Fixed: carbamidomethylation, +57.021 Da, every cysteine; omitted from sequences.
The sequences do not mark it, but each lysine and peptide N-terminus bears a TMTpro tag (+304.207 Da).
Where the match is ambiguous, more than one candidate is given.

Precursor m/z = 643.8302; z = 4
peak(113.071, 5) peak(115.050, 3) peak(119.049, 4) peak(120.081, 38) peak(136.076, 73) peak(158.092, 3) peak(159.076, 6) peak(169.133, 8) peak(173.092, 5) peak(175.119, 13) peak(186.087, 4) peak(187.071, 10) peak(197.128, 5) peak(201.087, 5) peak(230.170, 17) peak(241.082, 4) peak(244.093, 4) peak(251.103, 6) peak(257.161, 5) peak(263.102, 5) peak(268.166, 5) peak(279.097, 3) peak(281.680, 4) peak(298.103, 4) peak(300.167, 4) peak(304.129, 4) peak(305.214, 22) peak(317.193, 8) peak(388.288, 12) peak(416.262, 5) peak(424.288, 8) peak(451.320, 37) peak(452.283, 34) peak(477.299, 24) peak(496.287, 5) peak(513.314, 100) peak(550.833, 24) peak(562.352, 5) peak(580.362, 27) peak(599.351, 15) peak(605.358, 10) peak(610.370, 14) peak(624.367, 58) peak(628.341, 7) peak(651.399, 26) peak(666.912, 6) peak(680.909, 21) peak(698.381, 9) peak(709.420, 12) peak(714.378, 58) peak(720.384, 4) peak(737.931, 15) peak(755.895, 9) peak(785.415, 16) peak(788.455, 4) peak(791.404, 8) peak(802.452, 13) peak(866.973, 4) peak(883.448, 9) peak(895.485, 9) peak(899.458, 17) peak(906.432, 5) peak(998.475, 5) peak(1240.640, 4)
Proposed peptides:
  FFDANYDGKDYDPVAAR - 0.99
Modified residues: only the fixed ones; Formula: C105[13C]14H172N24[15N]4O35; Monoisotopic mass: 2571.2891 Da; Backbone bonds with an ion: 14 of 16; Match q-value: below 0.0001; From protein: Microtubule-associated protein RP/EB family member 1 (MAPRE1, Q15691); Location: 114-130; Precursor neutral mass: 2571.292 Da; Order taken from the database: G8-K9
Ion assignments:
peak(113.071, 5)[unassigned] peak(115.050, 3)[unassigned] peak(119.049, 4)[unassigned] peak(120.081, 38)[immonium F] peak(136.076, 73)[immonium Y] peak(158.092, 3)[y1-NH3+] peak(159.076, 6)[DA-CO internal] peak(169.133, 8)[PV-CO internal] peak(173.092, 5)[unassigned] peak(175.119, 13)[y1+] peak(186.087, 4)[AN internal] peak(187.071, 10)[DA internal] peak(197.128, 5)[PV internal] peak(201.087, 5)[unassigned] peak(230.170, 17)[unassigned] peak(241.082, 4)[unassigned] peak(244.093, 4)[unassigned] peak(251.103, 6)[YD-CO internal] peak(257.161, 5)[y5++] peak(263.102, 5)[FD internal] peak(268.166, 5)[PVA internal] peak(279.097, 3)[YD internal] peak(281.680, 4)[unassigned] peak(298.103, 4)[unassigned] peak(300.167, 4)[y3-NH3+] peak(304.129, 4)[unassigned] peak(305.214, 22)[whole tag] peak(317.193, 8)[y3+] peak(388.288, 12)[unassigned] peak(416.262, 5)[y4+] peak(424.288, 8)[a1+] peak(451.320, 37)[unassigned] peak(452.283, 34)[b1+] peak(477.299, 24)[unassigned] peak(496.287, 5)[y5-NH3+] peak(513.314, 100)[y5+] peak(550.833, 24)[unassigned] peak(562.352, 5)[unassigned] peak(580.362, 27)[unassigned] peak(599.351, 15)[b2+] peak(605.358, 10)[DGK internal] peak(610.370, 14)[unassigned] peak(624.367, 58)[unassigned] peak(628.341, 7)[y6+] peak(651.399, 26)[unassigned] peak(666.912, 6)[unassigned] peak(680.909, 21)[unassigned] peak(698.381, 9)[y10++] peak(709.420, 12)[unassigned] peak(714.378, 58)[b3+] peak(720.384, 4)[DGKD internal] peak(737.931, 15)[unassigned] peak(755.895, 9)[y11++] peak(785.415, 16)[b4+] peak(788.455, 4)[unassigned] peak(791.404, 8)[y7+] peak(802.452, 13)[unassigned] peak(866.973, 4)[unassigned] peak(883.448, 9)[unassigned] peak(895.485, 9)[unassigned] peak(899.458, 17)[b5+] peak(906.432, 5)[y8+] peak(998.475, 5)[unassigned] peak(1240.640, 4)[unassigned]

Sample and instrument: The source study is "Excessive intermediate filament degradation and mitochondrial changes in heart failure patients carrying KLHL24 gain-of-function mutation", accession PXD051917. Sampled organism(s): Homo sapiens. Cleavage enzyme: trypsin. Mass spectrometer: Orbitrap Exploris 480. Fragmentation method: HCD.